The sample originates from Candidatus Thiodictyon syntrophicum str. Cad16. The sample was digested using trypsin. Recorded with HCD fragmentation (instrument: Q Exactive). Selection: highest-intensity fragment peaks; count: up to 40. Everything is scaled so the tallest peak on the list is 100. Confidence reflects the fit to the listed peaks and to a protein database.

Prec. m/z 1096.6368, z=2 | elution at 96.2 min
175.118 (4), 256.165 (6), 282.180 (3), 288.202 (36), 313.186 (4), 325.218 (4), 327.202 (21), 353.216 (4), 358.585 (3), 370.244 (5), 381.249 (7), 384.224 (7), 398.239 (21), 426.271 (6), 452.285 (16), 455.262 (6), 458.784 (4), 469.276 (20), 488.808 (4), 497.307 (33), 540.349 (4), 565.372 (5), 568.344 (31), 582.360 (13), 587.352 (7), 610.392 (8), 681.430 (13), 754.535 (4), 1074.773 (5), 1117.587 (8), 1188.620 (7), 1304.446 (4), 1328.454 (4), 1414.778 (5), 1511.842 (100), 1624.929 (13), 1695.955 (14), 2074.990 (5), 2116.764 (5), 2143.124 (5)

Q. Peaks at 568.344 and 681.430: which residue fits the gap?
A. It works out to 113.086, which fits leucine or isoleucine (L/I) (residue mass 113.084).

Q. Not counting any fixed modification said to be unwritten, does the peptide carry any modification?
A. Negative.

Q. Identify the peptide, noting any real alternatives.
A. ALAAAVALPIIASGGITDLADIR
Confidence: 99%

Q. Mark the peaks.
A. 1511.842 y15, 288.202 y2, 497.307 b6, 568.344 b7, 398.239 b5, 327.202 b4, 1695.955 y17, 681.430 b8, 1624.929 y16, 1117.587 y11, 381.249 internal VALP, 587.352 y5, 1188.620 y12, 256.165 b3, 1414.778 y14, 370.244 a5, 175.118 y1, 313.186 internal AAAV, 540.349 a7, 282.180 internal ALP

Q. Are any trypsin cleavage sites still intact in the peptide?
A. There are none.

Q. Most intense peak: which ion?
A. m/z: 1511.842 | Ion: y15 | Description: the last 15 residues (PIIASGGITDLADIR), charge 1+

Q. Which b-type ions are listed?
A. b3, b4, b5, b6, b7 and b8.

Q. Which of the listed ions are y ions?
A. y1, y2, y5, y11, y12, y14, y15, y16 and y17.